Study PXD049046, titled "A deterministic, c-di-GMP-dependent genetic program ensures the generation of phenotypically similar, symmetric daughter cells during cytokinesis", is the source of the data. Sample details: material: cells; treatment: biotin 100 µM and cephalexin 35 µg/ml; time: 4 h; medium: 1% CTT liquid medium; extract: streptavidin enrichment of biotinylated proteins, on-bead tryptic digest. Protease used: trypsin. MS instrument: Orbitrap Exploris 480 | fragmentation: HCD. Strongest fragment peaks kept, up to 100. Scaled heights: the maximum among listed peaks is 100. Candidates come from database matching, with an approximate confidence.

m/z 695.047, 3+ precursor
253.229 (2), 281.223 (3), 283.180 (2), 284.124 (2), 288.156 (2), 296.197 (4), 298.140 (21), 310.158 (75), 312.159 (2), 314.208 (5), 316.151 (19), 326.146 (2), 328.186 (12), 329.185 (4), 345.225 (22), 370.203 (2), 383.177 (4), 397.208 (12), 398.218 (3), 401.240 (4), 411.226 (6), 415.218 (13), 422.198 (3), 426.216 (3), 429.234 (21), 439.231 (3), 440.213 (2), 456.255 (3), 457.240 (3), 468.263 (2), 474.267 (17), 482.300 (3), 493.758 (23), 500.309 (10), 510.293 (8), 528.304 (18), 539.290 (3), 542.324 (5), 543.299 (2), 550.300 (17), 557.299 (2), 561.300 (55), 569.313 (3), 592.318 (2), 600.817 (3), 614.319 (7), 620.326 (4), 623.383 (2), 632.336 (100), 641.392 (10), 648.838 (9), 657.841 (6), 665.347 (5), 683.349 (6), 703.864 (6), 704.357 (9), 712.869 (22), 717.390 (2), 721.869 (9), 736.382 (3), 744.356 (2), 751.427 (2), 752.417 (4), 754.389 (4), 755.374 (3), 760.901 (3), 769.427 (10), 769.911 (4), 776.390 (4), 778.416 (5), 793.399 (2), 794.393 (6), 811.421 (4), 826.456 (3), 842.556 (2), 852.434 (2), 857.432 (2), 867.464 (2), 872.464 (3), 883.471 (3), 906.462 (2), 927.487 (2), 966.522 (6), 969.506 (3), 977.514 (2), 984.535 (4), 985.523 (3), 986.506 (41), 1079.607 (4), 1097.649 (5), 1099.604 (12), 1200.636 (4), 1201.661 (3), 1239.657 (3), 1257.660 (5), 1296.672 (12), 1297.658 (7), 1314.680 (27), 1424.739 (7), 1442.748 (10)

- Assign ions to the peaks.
  345.225 -> y(3) +LGR, 474.267 -> y(4) +E, 561.300 -> y(5) +S, 632.336 -> y(6) +A, 986.506 -> y(7) +K(+226.08), 493.758 -> y(7)^2, 1099.604 -> y(8) +L, 550.300 -> y(8)^2, 1200.636 -> y(9) +T, 600.817 -> y(9)^2, 1257.660 -> y(10) +G, 1314.680 -> y(11) +G, 657.841 -> y(11)^2, 1442.748 -> y(12) +Q, 721.869 -> y(12)^2, 778.416 -> y(13)^2 +I, 985.523 -> y(17)^2, 328.186 -> b(3) +LVD, 415.218 -> b(4) +S, 528.304 -> b(5) +L, 641.392 -> b(6) +I, 984.535 -> b(10), 456.255 -> y(4)-H2O, 457.240 -> y(4)-NH3, 614.319 -> y(6)-H2O, 1239.657 -> y(10)-H2O, 620.326 -> y(10)-H2O^2, 1296.672 -> y(11)-H2O, 1297.658 -> y(11)-NH3, 648.838 -> y(11)-H2O^2, 1424.739 -> y(12)-H2O, 712.869 -> y(12)-H2O^2, 769.911 -> y(13)-NH3^2, 397.208 -> b(4)-H2O, 510.293 -> b(5)-H2O, 623.383 -> b(6)-H2O, 751.427 -> b(7)-H2O, 752.417 -> b(7)-NH3, 966.522 -> b(10)-H2O, 1079.607 -> b(11)-H2O, 717.390 -> b(12)-H2O^2, 500.309 -> a(5), 296.197 -> int. SLI-H2O, 298.140 -> int. DSL-H2O, 314.208 -> int. SLI, 316.151 -> int. DSL, 426.216 -> int. K(+226.08)A, 429.234 -> int. DSLI, 468.263 -> int. LK(+226.08), 569.313 -> int. TLK(+226.08)

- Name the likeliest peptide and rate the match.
  LVDSLIQGGTLK(+226.08)ASELGR (90%)